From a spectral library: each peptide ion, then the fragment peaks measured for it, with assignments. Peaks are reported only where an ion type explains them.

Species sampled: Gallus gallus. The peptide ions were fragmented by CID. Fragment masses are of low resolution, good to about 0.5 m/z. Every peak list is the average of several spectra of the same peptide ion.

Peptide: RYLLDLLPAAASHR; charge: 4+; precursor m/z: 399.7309
237.3 10 y7³⁺
351.0 9 y10³⁺
355.3 100 y7²⁺
387.8 7 b6²⁺
411.8 14 y8²⁺
433.4 64 b3
435.3 12 b7-H2O²⁺
444.4 29 b7²⁺
468.4 18 y9²⁺
525.9 37 y10²⁺
546.5 6 b4
661.5 6 b5
662.4 1 b5 iso1
709.5 2 y7
774.5 11 b6
775.5 3 b6 iso1
How sure: 99%

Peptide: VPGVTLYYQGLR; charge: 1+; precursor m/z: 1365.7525
712.4 2 b7-H2O
1169.6 56 y10
1170.7 10 y10 iso1
1347.7 100 p-H2O
How sure: 99%

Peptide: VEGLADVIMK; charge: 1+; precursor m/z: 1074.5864
391.3 12 y3
490.4 43 y4
567.2 54 b6-H2O
585.3 24 b6
605.4 19 y5
656.3 14 a7
666.3 22 b7-H2O
676.4 15 y6
684.3 57 b7
769.4 12 a8
779.4 22 b8-H2O
797.3 62 b8
798.4 5 b8 iso1
846.4 100 y8
847.4 6 y8 iso1
910.4 14 b9-H2O
928.3 25 b9
1056.5 31 p-H2O
How sure: 99%

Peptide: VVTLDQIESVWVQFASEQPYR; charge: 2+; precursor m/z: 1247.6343
435.3 13 y3
436.3 2 y3 iso1
545.4 5 y4-H2O
563.3 26 y4
564.4 4 y4 iso1
692.4 7 y5
693.4 1 y5 iso1
751.4 3 b7-H2O
769.3 3 b7
779.4 40 y6
780.5 8 y6 iso1
850.4 23 y7
851.5 5 y7 iso1
880.4 4 b8-H2O
898.4 5 b8
899.4 2 b8 iso1
967.4 7 b9-H2O
985.3 4 b9
997.5 29 y8
998.5 8 y8 iso1
1066.4 30 b10-H2O
1067.4 8 b10-H2O iso1
1084.4 16 b10
1085.5 5 b10 iso1
1107.5 4 y9-H2O
1108.5 5 y9-NH3
1109.5 2 y9-NH3 iso1
1125.5 59 y9
1126.6 17 y9 iso1
1148.8 2 y19²⁺
1224.6 34 y10
1225.6 12 y10 iso1
1270.5 3 b11
1369.5 17 b12
1370.6 6 b12 iso1
1392.6 3 y11-H2O
1410.6 100 y11
1411.7 40 y11 iso1
1497.6 8 b13
1498.5 4 b13 iso1
1509.7 8 y12
1510.7 4 y12 iso1
1596.7 17 y13
1597.7 8 y13 iso1
1715.6 17 b15
1716.7 9 b15 iso1
1725.8 13 y14
1726.8 7 y14 iso1
1838.9 3 y15
1839.9 2 y15 iso1
1931.8 22 b17
1932.8 15 b17 iso1
How sure: 99%

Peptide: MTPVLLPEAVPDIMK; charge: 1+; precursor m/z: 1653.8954
603.4 42 y5
604.4 5 y5 iso1
702.4 9 y6
773.4 18 y7
774.4 3 y7 iso1
934.5 9 b9-H2O
952.4 8 b9
999.4 100 y9
1000.5 13 y9 iso1
1033.5 34 b10-H2O
1034.5 6 b10-H2O iso1
1051.4 38 b10
1052.5 6 b10 iso1
1112.5 17 y10
1113.5 4 y10 iso1
1225.6 17 y11
1226.6 4 y11 iso1
1376.5 13 b13
1377.6 4 b13 iso1
1421.6 40 y13
1422.7 9 y13 iso1
1507.5 10 b14
1508.6 3 b14 iso1
1635.7 43 p-H2O
How sure: 99%